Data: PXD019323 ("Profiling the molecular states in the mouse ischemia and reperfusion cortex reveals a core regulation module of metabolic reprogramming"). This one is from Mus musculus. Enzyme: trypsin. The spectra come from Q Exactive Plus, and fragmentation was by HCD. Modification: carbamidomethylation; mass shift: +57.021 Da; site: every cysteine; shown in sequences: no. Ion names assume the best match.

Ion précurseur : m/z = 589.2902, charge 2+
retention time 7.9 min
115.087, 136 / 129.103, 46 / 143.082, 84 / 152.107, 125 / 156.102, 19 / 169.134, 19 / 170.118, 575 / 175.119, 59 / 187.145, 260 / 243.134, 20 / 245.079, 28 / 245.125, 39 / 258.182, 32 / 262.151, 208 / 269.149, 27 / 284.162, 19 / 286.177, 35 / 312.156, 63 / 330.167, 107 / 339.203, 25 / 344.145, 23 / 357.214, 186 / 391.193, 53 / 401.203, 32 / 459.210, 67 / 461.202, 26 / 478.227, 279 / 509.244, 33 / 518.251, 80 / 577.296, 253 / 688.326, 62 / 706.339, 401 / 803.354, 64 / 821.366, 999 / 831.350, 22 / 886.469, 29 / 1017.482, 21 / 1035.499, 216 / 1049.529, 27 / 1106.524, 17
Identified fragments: y1 +R 175.119 | y2 +S 262.151 | y3 +E 391.193 | y4 +S 478.227 | y5 +V 577.296 | y6 +E 706.339 | y7 +D 821.366 | y8 +K[hydroxyisobutyryl] 1035.499 | y8^2 518.251 | b2 +AA 143.082 | b3 +K[hydroxyisobutyryl] 357.214 | y2-17 245.125 | y4-17 461.202 | y6-18 688.326 | y7-18 803.354 | y8-18 1017.482 | y8-18^2 509.244 | b3-18 339.203 | a2 115.087 | internal DE 245.079 | internal AK[hydroxyisobutyryl]-28 258.182 | internal AK[hydroxyisobutyryl] 286.177 | internal K[hydroxyisobutyryl]D 330.167 | internal DEV 344.145 | internal AK[hydroxyisobutyryl]D 401.203 | internal K[hydroxyisobutyryl]DE 459.210
Assignment: AAK[hydroxyisobutyryl]DEVSESR
Match probability: 90%
Also possible: none in contention
Mods: hydroxyisobutyrylation on K3
Molecular formula: C47H80N14O21
Precursor mass error: +3.1 ppm
Bond coverage: 8 of 9
Protein match: Neurofilament light polypeptide (Nefl, P08551)
Precursor neutral mass: 1176.566 Da
Order not shown by the fragments: none